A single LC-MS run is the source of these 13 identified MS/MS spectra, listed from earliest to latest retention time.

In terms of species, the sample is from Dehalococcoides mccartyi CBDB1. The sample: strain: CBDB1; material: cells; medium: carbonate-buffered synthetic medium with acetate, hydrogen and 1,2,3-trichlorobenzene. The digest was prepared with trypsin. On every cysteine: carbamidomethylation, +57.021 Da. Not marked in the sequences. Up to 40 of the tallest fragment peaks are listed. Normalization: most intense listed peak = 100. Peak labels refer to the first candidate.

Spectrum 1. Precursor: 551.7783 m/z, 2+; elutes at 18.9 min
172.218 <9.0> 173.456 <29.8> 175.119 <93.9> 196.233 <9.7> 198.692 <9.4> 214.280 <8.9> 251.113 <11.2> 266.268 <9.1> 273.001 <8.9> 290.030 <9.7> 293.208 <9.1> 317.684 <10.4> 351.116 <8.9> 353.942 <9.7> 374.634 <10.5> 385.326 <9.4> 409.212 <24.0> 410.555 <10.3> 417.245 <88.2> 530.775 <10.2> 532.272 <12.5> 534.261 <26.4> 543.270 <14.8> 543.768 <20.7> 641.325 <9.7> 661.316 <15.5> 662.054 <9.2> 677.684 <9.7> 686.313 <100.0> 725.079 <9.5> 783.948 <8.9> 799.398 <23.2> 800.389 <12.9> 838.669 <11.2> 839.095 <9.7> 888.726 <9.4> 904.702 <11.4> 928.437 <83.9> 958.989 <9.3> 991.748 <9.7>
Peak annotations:
m/z 686.313: b6
m/z 175.119: y1
m/z 417.245: y3
m/z 928.437: b8
m/z 409.212: y6^2
m/z 799.398: b7
m/z 661.316: y5
m/z 543.270: parent-NH3^2
m/z 800.389: y6-NH3
m/z 532.272: y4
Best hit: GVEREDIER
Confidence: confident
Protein's organism: Dehalococcoides mccartyi; Precursor neutral mass: 1101.542 Da

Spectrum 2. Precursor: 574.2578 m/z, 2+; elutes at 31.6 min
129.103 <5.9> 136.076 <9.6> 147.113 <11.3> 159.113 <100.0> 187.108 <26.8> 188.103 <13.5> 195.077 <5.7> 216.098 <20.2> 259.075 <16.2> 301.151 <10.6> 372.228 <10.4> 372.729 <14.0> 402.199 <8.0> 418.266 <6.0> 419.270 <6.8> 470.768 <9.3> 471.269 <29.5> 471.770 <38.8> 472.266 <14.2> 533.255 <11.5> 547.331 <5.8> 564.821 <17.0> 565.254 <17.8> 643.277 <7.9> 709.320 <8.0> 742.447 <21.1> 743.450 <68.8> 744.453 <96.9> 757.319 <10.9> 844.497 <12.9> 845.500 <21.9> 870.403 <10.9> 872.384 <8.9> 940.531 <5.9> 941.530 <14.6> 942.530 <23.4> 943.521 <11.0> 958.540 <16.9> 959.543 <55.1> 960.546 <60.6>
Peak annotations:
m/z 565.254: parent-H2O^2
m/z 147.113: y1
m/z 136.076: imm Y
m/z 872.384: y7
m/z 709.320: y6
m/z 129.103: y1-H2O
Best hit: QFYNDSVM[Oxidation]K
Confidence: fairly confident
Protein's organism: Dehalococcoides mccartyi; Precursor neutral mass: 1146.501 Da

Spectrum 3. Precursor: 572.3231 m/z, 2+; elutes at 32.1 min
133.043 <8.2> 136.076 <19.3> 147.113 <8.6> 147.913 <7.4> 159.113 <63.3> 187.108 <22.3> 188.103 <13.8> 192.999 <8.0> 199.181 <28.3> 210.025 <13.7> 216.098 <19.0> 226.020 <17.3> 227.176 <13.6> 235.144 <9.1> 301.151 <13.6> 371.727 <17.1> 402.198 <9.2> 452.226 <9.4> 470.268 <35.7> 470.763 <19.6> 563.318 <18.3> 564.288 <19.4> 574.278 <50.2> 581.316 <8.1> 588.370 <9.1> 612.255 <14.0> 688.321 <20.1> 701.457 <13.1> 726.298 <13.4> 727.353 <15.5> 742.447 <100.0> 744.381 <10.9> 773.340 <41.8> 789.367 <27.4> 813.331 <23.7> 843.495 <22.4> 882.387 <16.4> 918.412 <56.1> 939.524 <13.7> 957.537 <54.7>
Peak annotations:
m/z 742.447: y7
m/z 159.113: a2
m/z 957.537: y9
m/z 470.268: y9-H2O^2
m/z 843.495: y8
m/z 187.108: b2
m/z 470.763: y9-NH3^2
m/z 216.098: internal NT
m/z 563.318: parent-H2O^2
m/z 371.727: y7^2
m/z 188.103: internal NT-CO
m/z 939.524: y9-H2O
m/z 301.151: b3
m/z 402.198: b4
m/z 147.113: y1
Best hit: SVNTPVQTGIK
Confidence: fairly confident
Protein's organism: Dehalococcoides mccartyi; Precursor neutral mass: 1142.632 Da
Likely co-fragmented peptide: LLETNPAACR, charge 2, m/z 572.79; its peaks: b2 227.176, y5 574.278, y6 688.321, y7 789.367, y8 918.412

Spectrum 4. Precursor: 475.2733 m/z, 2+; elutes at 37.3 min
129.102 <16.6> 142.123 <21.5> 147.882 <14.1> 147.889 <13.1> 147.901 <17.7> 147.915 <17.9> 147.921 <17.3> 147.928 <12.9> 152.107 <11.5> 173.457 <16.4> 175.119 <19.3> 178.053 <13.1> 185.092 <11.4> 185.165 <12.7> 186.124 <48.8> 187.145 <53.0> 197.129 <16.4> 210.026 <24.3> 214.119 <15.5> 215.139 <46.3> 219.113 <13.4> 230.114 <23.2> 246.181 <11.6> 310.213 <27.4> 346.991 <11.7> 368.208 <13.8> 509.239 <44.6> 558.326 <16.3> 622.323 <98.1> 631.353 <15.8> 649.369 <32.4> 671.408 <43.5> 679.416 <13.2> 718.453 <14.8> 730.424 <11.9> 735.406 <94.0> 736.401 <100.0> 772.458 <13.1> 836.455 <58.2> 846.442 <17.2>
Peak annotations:
m/z 622.323: y5
m/z 735.406: y6
m/z 836.455: y7
m/z 187.145: a2
m/z 215.139: b2
m/z 509.239: y4
m/z 671.408: y6-CH4SO
m/z 310.213: b3-H2O
m/z 129.102: y1-H2O
m/z 197.129: b2-H2O
m/z 558.326: y5-CH4SO
m/z 368.208: y6^2
m/z 772.458: y7-CH4SO
Best hit: LTILM[Oxidation]QSK
Confidence: confident
Protein's organism: Dehalococcoides mccartyi; Precursor neutral mass: 948.532 Da

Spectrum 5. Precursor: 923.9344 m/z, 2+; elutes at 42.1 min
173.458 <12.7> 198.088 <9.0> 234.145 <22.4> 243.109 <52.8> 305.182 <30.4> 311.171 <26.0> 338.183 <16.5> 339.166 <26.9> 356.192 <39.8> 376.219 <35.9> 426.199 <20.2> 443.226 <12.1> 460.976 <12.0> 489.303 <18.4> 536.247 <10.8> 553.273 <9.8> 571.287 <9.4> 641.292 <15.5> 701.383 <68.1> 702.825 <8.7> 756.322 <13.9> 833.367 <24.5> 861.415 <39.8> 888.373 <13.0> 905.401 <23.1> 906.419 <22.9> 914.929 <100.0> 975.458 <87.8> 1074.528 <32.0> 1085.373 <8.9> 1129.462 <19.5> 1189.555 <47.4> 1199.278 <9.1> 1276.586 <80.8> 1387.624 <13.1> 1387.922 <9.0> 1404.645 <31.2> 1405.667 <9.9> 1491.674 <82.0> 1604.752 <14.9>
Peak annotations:
m/z 914.929: parent-H2O^2
m/z 975.458: y9
m/z 1491.674: y14
m/z 1276.586: y12
m/z 701.383: y7
m/z 243.109: b2
m/z 1189.555: y11
m/z 861.415: y8
m/z 356.192: b3
m/z 376.219: y4
m/z 1074.528: y10
m/z 1404.645: y13
m/z 305.182: y3
m/z 339.166: b3-NH3
m/z 234.145: y2
m/z 426.199: b4-NH3
m/z 1129.462: b10-NH3
m/z 489.303: y5
m/z 338.183: b3-H2O
m/z 641.292: b6-NH3
m/z 1604.752: y15
m/z 756.322: b7-NH3
m/z 1387.624: y13-NH3
m/z 443.226: b4
m/z 553.273: b5-H2O
m/z 571.287: b5
m/z 702.825: y13^2
Best hit: QNISQSDVNCPDLAASK
Confidence: confident
Protein's organism: Dehalococcoides mccartyi; Precursor neutral mass: 1845.854 Da

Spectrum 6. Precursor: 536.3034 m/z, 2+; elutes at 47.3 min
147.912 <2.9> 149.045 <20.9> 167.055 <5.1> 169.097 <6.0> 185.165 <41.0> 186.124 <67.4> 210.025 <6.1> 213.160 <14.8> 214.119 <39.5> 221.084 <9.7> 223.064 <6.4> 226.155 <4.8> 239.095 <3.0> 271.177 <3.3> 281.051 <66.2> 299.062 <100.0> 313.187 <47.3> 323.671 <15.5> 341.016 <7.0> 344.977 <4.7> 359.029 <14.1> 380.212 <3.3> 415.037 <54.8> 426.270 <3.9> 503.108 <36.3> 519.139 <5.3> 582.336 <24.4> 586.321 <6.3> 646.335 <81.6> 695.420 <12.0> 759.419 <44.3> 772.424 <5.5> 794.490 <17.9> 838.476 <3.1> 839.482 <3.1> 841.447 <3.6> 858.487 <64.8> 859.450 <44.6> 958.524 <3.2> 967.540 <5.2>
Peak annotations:
m/z 646.335: y5
m/z 186.124: a2
m/z 858.487: y7
m/z 313.187: b3
m/z 759.419: y6
m/z 185.165: internal VL-CO
m/z 214.119: b2
m/z 582.336: y5-CH4SO
m/z 794.490: y7-CH4SO
m/z 323.671: y5^2
m/z 213.160: internal VL
m/z 695.420: y6-CH4SO
m/z 426.270: b4
m/z 380.212: y6^2
Best hit: NVVLPIM[Oxidation]NR
Confidence: fairly confident
Protein's organism: Dehalococcoides mccartyi; Precursor neutral mass: 1070.592 Da

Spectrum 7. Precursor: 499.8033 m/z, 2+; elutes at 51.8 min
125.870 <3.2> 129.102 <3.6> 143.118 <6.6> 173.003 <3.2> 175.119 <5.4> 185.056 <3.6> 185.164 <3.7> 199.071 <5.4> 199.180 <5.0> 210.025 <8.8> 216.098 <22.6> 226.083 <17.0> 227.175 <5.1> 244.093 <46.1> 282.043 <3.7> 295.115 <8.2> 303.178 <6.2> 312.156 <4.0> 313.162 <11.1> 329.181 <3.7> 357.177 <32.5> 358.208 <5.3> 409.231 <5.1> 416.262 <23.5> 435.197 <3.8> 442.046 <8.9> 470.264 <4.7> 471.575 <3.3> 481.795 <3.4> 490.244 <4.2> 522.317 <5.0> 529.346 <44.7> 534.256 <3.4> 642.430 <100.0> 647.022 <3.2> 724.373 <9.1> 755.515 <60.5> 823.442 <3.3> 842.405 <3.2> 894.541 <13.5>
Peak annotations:
m/z 642.430: y5
m/z 755.515: y6
m/z 244.093: b2
m/z 529.346: y4
m/z 357.177: b3
m/z 416.262: y3
m/z 216.098: a2
m/z 226.083: b2-H2O
m/z 303.178: y2
m/z 175.119: y1
m/z 227.175: internal IL
m/z 199.180: internal IL-CO
m/z 470.264: b4
m/z 329.181: a3
Best hit: NEILIIQR
Confidence: confident
Protein's organism: Dehalococcoides mccartyi; Precursor neutral mass: 997.592 Da

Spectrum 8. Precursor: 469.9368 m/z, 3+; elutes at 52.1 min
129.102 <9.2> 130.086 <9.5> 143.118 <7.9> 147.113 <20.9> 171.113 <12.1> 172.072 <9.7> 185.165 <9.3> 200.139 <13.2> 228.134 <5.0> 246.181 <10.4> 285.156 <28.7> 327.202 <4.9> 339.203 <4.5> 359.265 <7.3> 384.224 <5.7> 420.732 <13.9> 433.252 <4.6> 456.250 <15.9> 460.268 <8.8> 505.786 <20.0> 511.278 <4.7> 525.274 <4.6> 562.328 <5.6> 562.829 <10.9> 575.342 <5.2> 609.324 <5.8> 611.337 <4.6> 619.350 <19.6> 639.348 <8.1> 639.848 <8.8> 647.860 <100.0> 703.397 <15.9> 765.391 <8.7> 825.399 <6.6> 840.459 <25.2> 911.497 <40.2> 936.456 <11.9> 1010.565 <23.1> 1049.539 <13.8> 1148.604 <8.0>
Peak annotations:
m/z 647.860: y12^2
m/z 911.497: y8
m/z 285.156: b3
m/z 840.459: y7
m/z 1010.565: y9
m/z 147.113: y1
m/z 505.786: y9^2
m/z 619.350: y11^2
m/z 456.250: y8^2
m/z 703.397: y6
m/z 420.732: y7^2
m/z 1049.539: b10
m/z 200.139: internal NI-CO
m/z 171.113: b2
m/z 246.181: y2
m/z 172.072: internal GN
m/z 130.086: y1-NH3
m/z 129.102: y1-H2O
m/z 639.848: y12-NH3^2 13C
m/z 639.348: y12-NH3^2
m/z 143.118: a2
m/z 359.265: y3
m/z 384.224: internal GNIV
m/z 562.328: y10^2
m/z 575.342: y5
m/z 228.134: internal NI
m/z 327.202: internal NIV
m/z 525.274: b10^2
Best hit: IGNIVAHQTDIVK
Confidence: confident
Protein's organism: Dehalococcoides mccartyi; Precursor neutral mass: 1406.789 Da

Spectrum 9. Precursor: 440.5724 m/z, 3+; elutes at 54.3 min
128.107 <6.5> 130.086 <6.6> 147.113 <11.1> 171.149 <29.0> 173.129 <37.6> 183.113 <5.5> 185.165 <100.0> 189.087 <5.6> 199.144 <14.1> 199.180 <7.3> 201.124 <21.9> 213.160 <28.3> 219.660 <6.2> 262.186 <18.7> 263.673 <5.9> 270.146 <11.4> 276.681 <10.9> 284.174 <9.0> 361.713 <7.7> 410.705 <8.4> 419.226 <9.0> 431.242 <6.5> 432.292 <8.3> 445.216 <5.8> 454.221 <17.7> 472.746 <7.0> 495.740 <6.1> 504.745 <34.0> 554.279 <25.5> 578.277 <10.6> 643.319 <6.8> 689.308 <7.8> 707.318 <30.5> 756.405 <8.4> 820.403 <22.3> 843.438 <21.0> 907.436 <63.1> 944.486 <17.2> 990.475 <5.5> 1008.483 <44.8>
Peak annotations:
m/z 185.165: a2
m/z 907.436: y7
m/z 1008.483: y8
m/z 173.129: internal VT-CO
m/z 504.745: y8^2
m/z 707.318: y5
m/z 171.149: internal VV-CO
m/z 213.160: b2
m/z 554.279: y9^2
m/z 820.403: y6
m/z 201.124: internal VT
m/z 843.438: y7-CH4SO
m/z 454.221: y7^2
m/z 944.486: y8-CH4SO
m/z 199.144: internal VV
m/z 147.113: y1
m/z 578.277: y4
m/z 284.174: y2
m/z 410.705: y6^2
m/z 756.405: y6-CH4SO
m/z 689.308: y5-H2O
m/z 472.746: y8-CH4SO^2
m/z 643.319: y5-CH4SO
m/z 130.086: y1-NH3
m/z 431.242: y3
m/z 495.740: y8-H2O^2
m/z 445.216: y7-H2O^2
m/z 189.087: internal TS
m/z 990.475: y8-H2O
m/z 183.113: internal VT-H2O
Best hit: IVVTSLEM[Oxidation]FHK
Confidence: confident
Protein's organism: Dehalococcoides mccartyi; Precursor neutral mass: 1318.695 Da

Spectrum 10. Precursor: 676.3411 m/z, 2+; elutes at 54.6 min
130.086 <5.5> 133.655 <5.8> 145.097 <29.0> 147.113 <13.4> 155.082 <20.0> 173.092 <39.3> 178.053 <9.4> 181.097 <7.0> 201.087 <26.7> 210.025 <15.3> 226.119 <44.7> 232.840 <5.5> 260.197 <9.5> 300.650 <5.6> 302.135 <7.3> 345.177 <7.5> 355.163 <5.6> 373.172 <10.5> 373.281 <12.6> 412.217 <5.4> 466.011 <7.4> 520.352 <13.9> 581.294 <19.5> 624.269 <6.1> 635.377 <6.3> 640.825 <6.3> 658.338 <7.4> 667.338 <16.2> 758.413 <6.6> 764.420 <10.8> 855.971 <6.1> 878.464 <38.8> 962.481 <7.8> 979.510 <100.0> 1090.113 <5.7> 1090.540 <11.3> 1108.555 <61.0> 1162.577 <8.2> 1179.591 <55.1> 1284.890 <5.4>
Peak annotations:
m/z 979.510: y8
m/z 1108.555: y9
m/z 1179.591: y10
m/z 226.119: b3-H2O
m/z 173.092: b2
m/z 878.464: y7
m/z 145.097: a2
m/z 201.087: internal AE
m/z 155.082: b2-H2O
m/z 581.294: y10-H2O^2
m/z 667.338: parent-H2O^2
m/z 520.352: y4
m/z 147.113: y1
m/z 373.281: y3
m/z 1090.540: y9-H2O
m/z 764.420: y6
m/z 373.172: b4
m/z 260.197: y2
m/z 962.481: y8-NH3
m/z 345.177: a4
m/z 302.135: internal TAE
m/z 635.377: y5
m/z 640.825: y11^2
m/z 355.163: b4-H2O
m/z 130.086: y1-NH3
Best hit: ATAETNEDFLLK
Confidence: confident
Protein's organism: Dehalococcoides mccartyi; Precursor neutral mass: 1350.668 Da

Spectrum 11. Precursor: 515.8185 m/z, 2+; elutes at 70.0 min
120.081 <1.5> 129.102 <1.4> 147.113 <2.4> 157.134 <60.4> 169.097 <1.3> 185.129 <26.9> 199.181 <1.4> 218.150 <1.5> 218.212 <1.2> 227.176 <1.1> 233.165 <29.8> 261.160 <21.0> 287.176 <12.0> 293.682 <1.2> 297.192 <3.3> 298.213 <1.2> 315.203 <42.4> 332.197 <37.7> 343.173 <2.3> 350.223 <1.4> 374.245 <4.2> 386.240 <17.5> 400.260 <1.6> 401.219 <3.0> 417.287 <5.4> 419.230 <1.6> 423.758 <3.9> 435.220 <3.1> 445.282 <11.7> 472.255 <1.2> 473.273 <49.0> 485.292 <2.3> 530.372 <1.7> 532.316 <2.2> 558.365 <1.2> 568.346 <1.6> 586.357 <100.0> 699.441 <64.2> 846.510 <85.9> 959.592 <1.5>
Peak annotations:
m/z 586.357: y6
m/z 846.510: y8
m/z 699.441: y7
m/z 157.134: a2
m/z 473.273: y5
m/z 315.203: y3
m/z 332.197: b3
m/z 233.165: internal LF-CO
m/z 185.129: b2
m/z 261.160: internal LF
m/z 386.240: y4
m/z 445.282: b4
m/z 417.287: a4
m/z 374.245: internal LFL
m/z 423.758: y8^2
m/z 297.192: y3-H2O
m/z 147.113: y1
m/z 530.372: a5
m/z 568.346: y6-H2O
m/z 959.592: y9
m/z 120.081: imm F
m/z 218.150: y2
m/z 129.102: y1-H2O
m/z 199.181: internal LI-CO
m/z 350.223: y7^2
m/z 169.097: internal AP
m/z 293.682: y6^2
m/z 558.365: b5
m/z 227.176: internal LI
Best hit: ALFLISAPAK
Confidence: confident
Protein's organism: Dehalococcoides mccartyi; Precursor neutral mass: 1029.622 Da

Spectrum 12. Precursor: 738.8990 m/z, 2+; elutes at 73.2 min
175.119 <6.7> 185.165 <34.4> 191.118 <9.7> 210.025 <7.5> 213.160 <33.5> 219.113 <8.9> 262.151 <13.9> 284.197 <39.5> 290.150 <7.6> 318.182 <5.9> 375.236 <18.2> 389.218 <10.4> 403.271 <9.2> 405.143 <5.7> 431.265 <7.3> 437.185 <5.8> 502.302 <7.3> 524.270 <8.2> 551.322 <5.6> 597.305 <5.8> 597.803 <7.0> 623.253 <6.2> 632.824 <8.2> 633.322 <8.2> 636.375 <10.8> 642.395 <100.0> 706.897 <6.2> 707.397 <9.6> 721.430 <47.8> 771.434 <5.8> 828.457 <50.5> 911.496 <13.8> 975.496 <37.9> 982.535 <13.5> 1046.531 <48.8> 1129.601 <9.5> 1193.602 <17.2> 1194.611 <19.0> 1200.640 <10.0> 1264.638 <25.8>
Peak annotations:
m/z 642.395: y6
m/z 828.457: y8
m/z 1046.531: y10
m/z 284.197: b3
m/z 975.496: y9
m/z 185.165: a2
m/z 213.160: b2
m/z 1264.638: y12
m/z 1194.611: y11 13C
m/z 375.236: y3
m/z 1193.602: y11
m/z 262.151: y2
m/z 911.496: y9-CH4SO
m/z 982.535: y10-CH4SO
m/z 389.218: internal VAFA
m/z 1200.640: y12-CH4SO
m/z 191.118: internal AF-CO
m/z 707.397: parent-CH4SO^2 13C
m/z 1129.601: y11-CH4SO
m/z 403.271: a4
m/z 219.113: internal AF
m/z 633.322: y12^2 13C
m/z 632.824: y12^2
m/z 290.150: internal AFA
m/z 431.265: b4
m/z 502.302: b5
m/z 597.803: y11^2 13C
m/z 175.119: y1
m/z 706.897: parent-CH4SO^2
m/z 318.182: internal VAF
m/z 771.434: y7
m/z 437.185: internal AFAM[Oxidation]
m/z 597.305: y11^2
m/z 405.143: internal AM[Oxidation]GE
Best hit: IVAFAM[Oxidation]GEPGILSR
Confidence: confident
Protein's organism: Dehalococcoides mccartyi; Precursor neutral mass: 1475.783 Da

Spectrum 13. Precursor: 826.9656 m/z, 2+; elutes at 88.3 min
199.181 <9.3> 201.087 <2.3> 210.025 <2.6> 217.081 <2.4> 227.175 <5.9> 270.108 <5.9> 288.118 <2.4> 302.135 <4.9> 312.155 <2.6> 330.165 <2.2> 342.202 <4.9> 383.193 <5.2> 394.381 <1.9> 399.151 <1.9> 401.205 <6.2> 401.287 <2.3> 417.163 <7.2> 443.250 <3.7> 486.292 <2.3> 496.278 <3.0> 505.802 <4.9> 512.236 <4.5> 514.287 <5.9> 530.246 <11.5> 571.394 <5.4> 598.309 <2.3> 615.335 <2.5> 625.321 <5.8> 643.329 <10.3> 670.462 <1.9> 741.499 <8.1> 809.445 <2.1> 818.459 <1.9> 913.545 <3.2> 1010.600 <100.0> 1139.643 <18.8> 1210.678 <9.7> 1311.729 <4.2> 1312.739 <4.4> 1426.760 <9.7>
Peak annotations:
m/z 1010.600: y10
m/z 1139.643: y11
m/z 643.329: b6
m/z 1210.678: y12
m/z 1426.760: y14
m/z 199.181: a2
m/z 741.499: y7
m/z 417.163: internal DTAE
m/z 401.205: internal LDTA
m/z 270.108: internal PGD
m/z 514.287: b5
m/z 227.175: b2
m/z 625.321: b6-H2O
m/z 571.394: y5
m/z 342.202: b3
m/z 302.135: internal TAE
m/z 505.802: y10^2
m/z 1312.739: y13 13C
m/z 1311.729: y13
m/z 443.250: b4
m/z 913.545: y9
m/z 496.278: b5-H2O
m/z 312.155: internal LDT-H2O
m/z 615.335: a6
m/z 288.118: internal DTA
m/z 217.081: internal DT
m/z 201.087: internal AE
m/z 401.287: y3
m/z 486.292: a5
m/z 330.165: internal LDT
m/z 670.462: y6
m/z 399.151: internal EPGD
Best hit: ILDTAEPGDAVGLLLR
Confidence: confident
Protein's organism: Dehalococcoides mccartyi; Precursor neutral mass: 1651.917 Da